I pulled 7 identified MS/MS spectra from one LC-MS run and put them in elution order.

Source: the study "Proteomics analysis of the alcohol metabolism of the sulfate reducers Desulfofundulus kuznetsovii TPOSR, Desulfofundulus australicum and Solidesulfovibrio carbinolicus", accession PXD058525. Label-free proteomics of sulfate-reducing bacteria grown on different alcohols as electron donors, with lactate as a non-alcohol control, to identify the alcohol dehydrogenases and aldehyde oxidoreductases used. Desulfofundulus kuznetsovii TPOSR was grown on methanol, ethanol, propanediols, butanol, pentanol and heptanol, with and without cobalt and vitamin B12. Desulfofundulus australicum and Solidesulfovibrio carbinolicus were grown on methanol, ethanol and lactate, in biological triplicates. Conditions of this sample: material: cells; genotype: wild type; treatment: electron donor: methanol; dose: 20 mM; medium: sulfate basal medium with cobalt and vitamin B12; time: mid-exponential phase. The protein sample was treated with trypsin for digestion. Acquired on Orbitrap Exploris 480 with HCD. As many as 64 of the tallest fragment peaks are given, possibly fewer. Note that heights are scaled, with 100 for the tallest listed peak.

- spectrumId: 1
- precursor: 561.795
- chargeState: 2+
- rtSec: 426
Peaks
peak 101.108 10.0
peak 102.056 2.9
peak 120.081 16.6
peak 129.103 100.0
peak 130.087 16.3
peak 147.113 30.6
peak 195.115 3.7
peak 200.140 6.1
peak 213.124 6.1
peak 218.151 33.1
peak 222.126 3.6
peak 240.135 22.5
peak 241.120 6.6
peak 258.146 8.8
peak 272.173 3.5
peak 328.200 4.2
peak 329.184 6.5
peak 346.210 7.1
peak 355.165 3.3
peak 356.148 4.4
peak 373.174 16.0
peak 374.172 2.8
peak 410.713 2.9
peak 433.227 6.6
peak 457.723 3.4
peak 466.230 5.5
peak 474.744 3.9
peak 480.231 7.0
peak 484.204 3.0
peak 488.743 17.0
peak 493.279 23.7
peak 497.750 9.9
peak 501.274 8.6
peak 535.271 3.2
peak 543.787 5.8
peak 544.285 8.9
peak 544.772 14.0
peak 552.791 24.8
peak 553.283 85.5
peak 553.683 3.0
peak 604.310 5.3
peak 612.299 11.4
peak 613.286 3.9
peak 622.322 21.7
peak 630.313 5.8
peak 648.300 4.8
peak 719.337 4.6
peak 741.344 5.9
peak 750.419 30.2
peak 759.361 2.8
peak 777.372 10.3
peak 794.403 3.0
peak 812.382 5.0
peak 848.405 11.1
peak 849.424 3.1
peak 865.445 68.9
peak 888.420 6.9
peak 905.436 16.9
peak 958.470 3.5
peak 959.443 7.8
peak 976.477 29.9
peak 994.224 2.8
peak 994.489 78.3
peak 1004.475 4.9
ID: KEDKEFQAK
Conf.: 99%
Theoretical neutral mass: 1121.5717 Da | Matched intensity: 85% | Precursor neutral mass: 1121.575 Da | Stretches of unproven order: none
Labelled peaks:
a1 101.108
E immonium 102.056
F immonium 120.081
y1-H2O 129.103
y1-NH3 130.087
y1 147.113
y2-H2O 200.140
y2 218.151
b2-H2O 240.135
b2-NH3 241.120
b2 258.146
y3-H2O 328.200
y3-NH3 329.184
y3 346.210
b3-H2O 355.165
b3-NH3 356.148
b3 373.174
y7++ 433.227
b8-NH3++ 480.231
b8++ 488.743
y4 493.279
y8++ 497.750
b4 501.274
parent-H2O++ 552.791
parent-NH3++ 553.283
y5-H2O 604.310
b5-H2O 612.299
b5-NH3 613.286
y5 622.322
b5 630.313
y6 750.419
y7 865.445
b7-NH3 888.420
b7 905.436
b8-H2O 958.470
b8-NH3 959.443
b8 976.477
y8 994.489

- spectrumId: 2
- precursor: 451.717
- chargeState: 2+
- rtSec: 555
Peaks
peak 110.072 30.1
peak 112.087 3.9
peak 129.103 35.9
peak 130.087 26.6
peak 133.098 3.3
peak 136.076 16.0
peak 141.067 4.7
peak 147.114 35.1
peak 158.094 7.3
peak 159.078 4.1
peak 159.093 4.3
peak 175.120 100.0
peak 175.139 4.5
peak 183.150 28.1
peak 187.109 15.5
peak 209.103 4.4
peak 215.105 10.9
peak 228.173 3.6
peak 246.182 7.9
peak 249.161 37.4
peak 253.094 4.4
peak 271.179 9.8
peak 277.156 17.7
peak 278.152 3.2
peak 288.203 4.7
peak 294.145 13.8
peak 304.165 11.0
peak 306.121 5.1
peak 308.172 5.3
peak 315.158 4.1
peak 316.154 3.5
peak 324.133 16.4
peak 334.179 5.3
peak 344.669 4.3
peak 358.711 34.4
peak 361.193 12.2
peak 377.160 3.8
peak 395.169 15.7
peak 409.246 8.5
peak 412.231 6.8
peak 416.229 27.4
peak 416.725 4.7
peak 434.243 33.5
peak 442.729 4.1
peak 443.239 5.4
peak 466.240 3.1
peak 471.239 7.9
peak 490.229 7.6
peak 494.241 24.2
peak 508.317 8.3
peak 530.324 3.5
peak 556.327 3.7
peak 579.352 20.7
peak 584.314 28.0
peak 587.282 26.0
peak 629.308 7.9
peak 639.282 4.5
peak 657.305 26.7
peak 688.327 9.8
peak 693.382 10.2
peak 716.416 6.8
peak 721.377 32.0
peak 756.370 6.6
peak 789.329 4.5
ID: DVTPADER
Conf.: 95%
Theoretical neutral mass: 901.4141 Da | Matched intensity: 24% | Precursor neutral mass: 901.419 Da | Stretches of unproven order: D1-V2, A5-D6
Labelled peaks:
R-NH3 immonium 112.087
y1-NH3 158.094
y1 175.120
a2 187.109
b2 215.105
y5++ 294.145
y2 304.165
b3 316.154
y6++ 344.669
b5-H2O 466.240
y4 490.229
y5 587.282
y6 688.327
Another precursor seems to contribute: ADHAVYVK, 2+, precursor 451.74. Ions: y1 147.114, y2 246.182, b3 324.133, b4 395.169, y3 409.246, b5 494.241, y4 508.317, y5 579.352, b6 657.305, y6 716.416, b7 756.370

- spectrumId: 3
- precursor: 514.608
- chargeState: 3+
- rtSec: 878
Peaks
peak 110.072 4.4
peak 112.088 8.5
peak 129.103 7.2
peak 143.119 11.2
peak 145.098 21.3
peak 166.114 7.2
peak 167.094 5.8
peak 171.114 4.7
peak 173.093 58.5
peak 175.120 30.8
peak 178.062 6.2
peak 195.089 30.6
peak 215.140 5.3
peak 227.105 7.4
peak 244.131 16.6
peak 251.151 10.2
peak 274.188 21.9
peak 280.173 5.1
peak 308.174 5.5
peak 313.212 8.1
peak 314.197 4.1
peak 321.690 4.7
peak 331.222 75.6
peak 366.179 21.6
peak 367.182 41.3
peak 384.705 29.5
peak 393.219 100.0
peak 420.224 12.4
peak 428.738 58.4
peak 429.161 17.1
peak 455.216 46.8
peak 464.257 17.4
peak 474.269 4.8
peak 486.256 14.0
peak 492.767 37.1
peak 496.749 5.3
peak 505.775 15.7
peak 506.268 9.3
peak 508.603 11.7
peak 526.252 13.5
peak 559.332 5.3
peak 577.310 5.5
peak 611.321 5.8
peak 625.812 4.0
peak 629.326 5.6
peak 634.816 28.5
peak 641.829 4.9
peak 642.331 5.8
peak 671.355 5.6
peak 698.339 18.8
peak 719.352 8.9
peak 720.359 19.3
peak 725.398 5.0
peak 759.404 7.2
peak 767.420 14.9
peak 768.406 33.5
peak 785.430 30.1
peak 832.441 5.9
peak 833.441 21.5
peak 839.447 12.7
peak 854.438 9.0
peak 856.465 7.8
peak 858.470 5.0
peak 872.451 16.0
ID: EIESLRGDRPDVR
Conf.: 85%
Theoretical neutral mass: 1540.7958 Da | Matched intensity: 31% | Precursor neutral mass: 1540.802 Da | Stretches of unproven order: E1-G7, R9-P10
Labelled peaks:
R-NH3 immonium 112.088
y1 175.120
a2 215.140
y2 274.188
y5++ 321.690
b7-NH3++ 384.705
b7++ 393.219
parent-H2O+++ 508.603
b10++ 577.310
b11-H2O++ 625.812
b11++ 634.816
y11-NH3++ 641.829
y11-NH3++ M+1 642.331
b7-H2O 767.420
b7-NH3 768.406
b7 785.430

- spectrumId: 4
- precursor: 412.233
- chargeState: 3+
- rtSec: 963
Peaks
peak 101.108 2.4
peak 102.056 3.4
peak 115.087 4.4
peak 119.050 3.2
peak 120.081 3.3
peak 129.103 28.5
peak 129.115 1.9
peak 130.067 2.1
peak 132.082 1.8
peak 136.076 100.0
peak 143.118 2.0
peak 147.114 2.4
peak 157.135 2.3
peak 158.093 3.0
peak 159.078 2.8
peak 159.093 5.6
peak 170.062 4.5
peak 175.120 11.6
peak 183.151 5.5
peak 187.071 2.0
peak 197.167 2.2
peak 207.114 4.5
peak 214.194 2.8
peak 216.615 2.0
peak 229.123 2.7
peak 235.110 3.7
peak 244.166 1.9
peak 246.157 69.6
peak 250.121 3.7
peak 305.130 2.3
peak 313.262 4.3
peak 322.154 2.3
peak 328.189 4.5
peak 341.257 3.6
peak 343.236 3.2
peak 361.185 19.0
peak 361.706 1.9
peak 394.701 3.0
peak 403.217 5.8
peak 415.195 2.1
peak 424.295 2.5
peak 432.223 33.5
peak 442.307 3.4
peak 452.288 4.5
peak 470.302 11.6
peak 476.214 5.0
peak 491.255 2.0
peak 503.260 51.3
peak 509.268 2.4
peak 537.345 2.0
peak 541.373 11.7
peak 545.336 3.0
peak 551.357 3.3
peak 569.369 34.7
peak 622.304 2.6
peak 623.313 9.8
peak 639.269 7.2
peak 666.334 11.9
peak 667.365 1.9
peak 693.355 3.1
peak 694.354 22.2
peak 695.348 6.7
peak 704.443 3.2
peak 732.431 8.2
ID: KIVEVYAADAR
Conf.: 99%
Theoretical neutral mass: 1233.6717 Da | Matched intensity: 70% | Precursor neutral mass: 1233.677 Da | Stretches of unproven order: K1-V3
Labelled peaks:
a1 101.108
E immonium 102.056
R immonium 129.115
Y immonium 136.076
y1-NH3 158.093
AD-CO internal 159.078
y1 175.120
AD internal 187.071
YA-CO internal 207.114
a2 214.194
y4++ 216.615
YA internal 235.110
y2 246.157
a3 313.262
VEV internal 328.189
b3 341.257
y3 361.185
y4-NH3 415.195
y4 432.223
a4 442.307
b4-H2O 452.288
b4 470.302
VEVY internal 491.255
y5 503.260
a5 541.373
b5-H2O 551.357
b5 569.369
a6 704.443
b6 732.431

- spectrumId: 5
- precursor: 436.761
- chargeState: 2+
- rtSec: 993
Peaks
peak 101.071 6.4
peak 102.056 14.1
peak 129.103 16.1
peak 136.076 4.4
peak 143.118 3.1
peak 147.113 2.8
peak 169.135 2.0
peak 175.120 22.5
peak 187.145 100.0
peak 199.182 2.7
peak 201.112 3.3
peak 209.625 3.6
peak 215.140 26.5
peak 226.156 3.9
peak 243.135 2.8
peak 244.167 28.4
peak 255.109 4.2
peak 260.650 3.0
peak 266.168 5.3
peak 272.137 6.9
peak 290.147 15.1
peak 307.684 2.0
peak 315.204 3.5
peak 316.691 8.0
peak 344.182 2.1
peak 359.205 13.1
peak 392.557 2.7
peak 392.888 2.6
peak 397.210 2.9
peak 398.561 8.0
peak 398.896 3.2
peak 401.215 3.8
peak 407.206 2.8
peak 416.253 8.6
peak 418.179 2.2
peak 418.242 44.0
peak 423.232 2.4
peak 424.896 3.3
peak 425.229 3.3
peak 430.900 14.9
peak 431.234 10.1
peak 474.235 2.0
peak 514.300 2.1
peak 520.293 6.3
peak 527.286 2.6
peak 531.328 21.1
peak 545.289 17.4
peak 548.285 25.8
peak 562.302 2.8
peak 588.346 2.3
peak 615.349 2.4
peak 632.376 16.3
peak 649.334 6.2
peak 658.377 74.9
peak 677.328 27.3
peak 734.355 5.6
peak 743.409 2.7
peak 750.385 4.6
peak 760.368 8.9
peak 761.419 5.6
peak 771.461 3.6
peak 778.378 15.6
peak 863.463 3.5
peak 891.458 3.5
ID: TLLETAPK
Conf.: 99%
Theoretical neutral mass: 871.5015 Da | Matched intensity: 42% | Precursor neutral mass: 871.507 Da | Stretches of unproven order: L3-E4
Labelled peaks:
E immonium 102.056
y1-H2O 129.103
y1 147.113
a2 187.145
b2 215.140
y2-H2O 226.156
y2 244.167
y3 315.204
LET internal 344.182
y4 416.253
y5-H2O 527.286
y6 658.377
y7 771.461
Another precursor seems to contribute: DRYLETLKDR, 3+, precursor 436.90. Ions: y1 175.120, b2 272.137, y2 290.147, y3 418.242, y4 531.328, b4 548.285, y5 632.376, b5 677.328, y6 761.419, b6 778.378, b7 891.458

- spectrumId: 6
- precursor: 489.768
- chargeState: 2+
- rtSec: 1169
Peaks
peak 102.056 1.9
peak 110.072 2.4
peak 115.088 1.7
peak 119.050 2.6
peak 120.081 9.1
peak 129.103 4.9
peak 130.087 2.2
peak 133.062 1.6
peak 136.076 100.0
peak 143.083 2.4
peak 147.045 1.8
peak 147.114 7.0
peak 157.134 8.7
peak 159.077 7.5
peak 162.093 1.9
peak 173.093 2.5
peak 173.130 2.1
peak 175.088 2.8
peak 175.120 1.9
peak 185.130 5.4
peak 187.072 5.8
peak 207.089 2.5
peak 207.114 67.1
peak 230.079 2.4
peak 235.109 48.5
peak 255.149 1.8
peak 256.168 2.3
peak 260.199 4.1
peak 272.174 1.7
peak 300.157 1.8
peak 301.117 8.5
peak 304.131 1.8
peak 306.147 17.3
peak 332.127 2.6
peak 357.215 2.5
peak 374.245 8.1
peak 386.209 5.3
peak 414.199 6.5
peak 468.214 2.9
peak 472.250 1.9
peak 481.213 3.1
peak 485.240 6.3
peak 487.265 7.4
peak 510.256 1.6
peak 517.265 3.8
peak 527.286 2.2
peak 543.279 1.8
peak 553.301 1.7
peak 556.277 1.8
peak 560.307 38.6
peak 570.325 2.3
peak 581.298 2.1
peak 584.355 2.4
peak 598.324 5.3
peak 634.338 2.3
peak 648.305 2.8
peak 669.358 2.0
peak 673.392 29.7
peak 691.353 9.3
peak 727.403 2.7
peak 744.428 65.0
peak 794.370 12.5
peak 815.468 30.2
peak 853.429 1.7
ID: YAALADNIK
Conf.: 99%
Theoretical neutral mass: 977.5182 Da | Matched intensity: 80% | Precursor neutral mass: 977.521 Da | Stretches of unproven order: A5-D6
Labelled peaks:
AA-CO internal 115.088
y1-H2O 129.103
y1-NH3 130.087
Y immonium 136.076
AA internal 143.083
y1 147.114
AL-CO internal 157.134
AD-CO internal 159.077
AL internal 185.130
AD internal 187.072
a2 207.114
DN internal 230.079
b2 235.109
AAL internal 256.168
y2 260.199
LAD internal 300.157
ADN internal 301.117
b3 306.147
y3-NH3 357.215
y3 374.245
LADN internal 414.199
y5-NH3 543.279
y5 560.307
y6 673.392
y7-NH3 727.403
y7 744.428
y8 815.468

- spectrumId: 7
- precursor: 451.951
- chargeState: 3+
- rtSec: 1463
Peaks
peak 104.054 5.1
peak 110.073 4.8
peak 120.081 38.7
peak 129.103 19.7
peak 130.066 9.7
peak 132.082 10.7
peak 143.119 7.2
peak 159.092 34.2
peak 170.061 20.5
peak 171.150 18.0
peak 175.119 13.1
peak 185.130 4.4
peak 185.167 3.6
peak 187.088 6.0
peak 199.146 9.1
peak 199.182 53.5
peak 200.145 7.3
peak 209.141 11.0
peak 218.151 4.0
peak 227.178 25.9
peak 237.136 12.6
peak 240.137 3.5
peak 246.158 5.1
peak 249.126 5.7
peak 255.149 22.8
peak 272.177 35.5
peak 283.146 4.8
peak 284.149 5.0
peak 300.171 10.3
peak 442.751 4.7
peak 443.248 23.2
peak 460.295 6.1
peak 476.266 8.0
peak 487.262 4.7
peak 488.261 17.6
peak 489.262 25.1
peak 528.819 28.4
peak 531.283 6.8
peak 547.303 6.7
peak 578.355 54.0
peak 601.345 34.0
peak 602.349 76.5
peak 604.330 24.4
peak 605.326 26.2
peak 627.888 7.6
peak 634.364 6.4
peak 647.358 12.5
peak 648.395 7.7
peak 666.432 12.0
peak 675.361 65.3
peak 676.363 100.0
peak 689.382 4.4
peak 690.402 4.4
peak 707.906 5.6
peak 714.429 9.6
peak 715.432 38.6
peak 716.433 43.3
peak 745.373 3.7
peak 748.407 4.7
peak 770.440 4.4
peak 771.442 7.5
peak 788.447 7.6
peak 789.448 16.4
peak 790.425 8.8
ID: VVVSVNVIGGVRR
Conf.: 90%
Theoretical neutral mass: 1352.8252 Da | Matched intensity: 12% | Precursor neutral mass: 1352.831 Da | Stretches of unproven order: S4-R12
Labelled peaks:
a2 171.150
y1 175.119
b2 199.146
y10++ 528.819
y11++ 578.355
y12++ 627.888